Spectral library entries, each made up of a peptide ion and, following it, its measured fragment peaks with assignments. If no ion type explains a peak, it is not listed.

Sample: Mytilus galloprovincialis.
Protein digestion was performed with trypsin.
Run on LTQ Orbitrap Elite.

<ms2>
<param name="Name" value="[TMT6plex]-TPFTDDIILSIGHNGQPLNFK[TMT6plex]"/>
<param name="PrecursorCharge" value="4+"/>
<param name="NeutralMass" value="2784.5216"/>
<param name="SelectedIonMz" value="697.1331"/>
<mz>110.070 120.080 167.091 183.148 195.086 199.179 201.122 211.143 227.174 230.169 252.108 303.221 308.169 309.128 331.216 332.106 366.150 376.273 395.201 437.185 523.340 547.340 575.335 576.227 620.356 637.382 750.464 791.409 830.488 847.518 906.434 1019.516 1032.588 1132.600 1146.635 1314.702 1502.809</mz>
<intensity>134 44 81 77 64 38 28 28 31 231 37 71 30 48 245 56 47 217 32 39 201 24 196 64 34 419 101 105 32 242 999 292 41 80 25 26 31</intensity>
<ann>"imm H" "imm F" "int GH-CO" "int PL-CO" "int GH" "int II-CO" "int LS" "int PL" "int II" "whole tag" "int HN" "a1+" "int IGH" "int GHN" "b1+" "int TDD" "int GHNG" "y1+" "int SIGH" "int HNGQ" "y2+" "a3+" "b3+" "int PFTDD" "y3-NH3+" "y3+" "y4+" "b5+" "y5-NH3+" "y5+" "b6+" "b7+" "y7+" "b8+" "y8+" "b10-H2O+" "b12+"</ann>
</ms2>
Conf.: firm, 99%

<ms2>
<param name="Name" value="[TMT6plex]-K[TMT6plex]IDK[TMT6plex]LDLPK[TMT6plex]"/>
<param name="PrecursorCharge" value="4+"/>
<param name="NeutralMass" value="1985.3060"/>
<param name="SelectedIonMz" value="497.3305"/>
<mz>230.168 376.272 473.325 586.410 586.891 700.447 757.492 815.536 1400.895</mz>
<intensity>835 356 930 434 56 44 61 460 999</intensity>
<ann>"whole tag" "y1+" "y2+" "y3+" "b4++" "y8++" "b7++" "b3+" "b6+"</ann>
</ms2>
Conf.: firm, 99%